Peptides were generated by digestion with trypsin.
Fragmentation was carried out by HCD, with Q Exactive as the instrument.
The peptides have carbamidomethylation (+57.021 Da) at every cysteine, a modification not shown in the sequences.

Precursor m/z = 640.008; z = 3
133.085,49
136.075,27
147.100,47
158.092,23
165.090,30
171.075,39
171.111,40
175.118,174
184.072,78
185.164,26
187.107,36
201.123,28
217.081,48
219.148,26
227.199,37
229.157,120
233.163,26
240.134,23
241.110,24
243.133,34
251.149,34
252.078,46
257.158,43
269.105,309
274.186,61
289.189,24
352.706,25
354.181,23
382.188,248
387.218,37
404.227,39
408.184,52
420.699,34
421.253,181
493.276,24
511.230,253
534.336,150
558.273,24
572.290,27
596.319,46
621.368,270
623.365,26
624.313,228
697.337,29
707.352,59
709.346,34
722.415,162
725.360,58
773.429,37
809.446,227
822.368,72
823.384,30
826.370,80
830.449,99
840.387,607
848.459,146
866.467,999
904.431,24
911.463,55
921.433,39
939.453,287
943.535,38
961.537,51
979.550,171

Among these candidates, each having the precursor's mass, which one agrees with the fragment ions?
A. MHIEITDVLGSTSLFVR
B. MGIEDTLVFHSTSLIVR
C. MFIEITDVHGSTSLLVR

A
The b and y ion matches total 17 for A, 3 for B and 3 for C.

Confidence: firm
Marked peaks:
158.09,y(1)-NH3
171.11,LG internal
175.12,y(1)
201.12,SL internal
217.08,TD internal
241.11,a(2)
243.13,IE internal
251.15,HI internal
257.16,y(2)-NH3
269.11,b(2)
274.19,y(2)
352.71,y(6)-H2O++
354.18,b(6)-H2O++
382.19,b(3)
404.23,y(3)-NH3
420.70,b(7)++
421.25,y(3)
493.28,HIEI internal
511.23,b(4)
534.34,y(4)
596.32,a(5)
621.37,y(5)
624.31,b(5)
707.35,b(6)-H2O
722.42,y(6)
725.36,b(6)
809.45,y(7)
822.37,b(7)-H2O
840.39,b(7)
848.46,y(8)-H2O
866.47,y(8)
911.46,a(8)
939.45,b(8)
961.54,y(9)-H2O
979.55,y(9)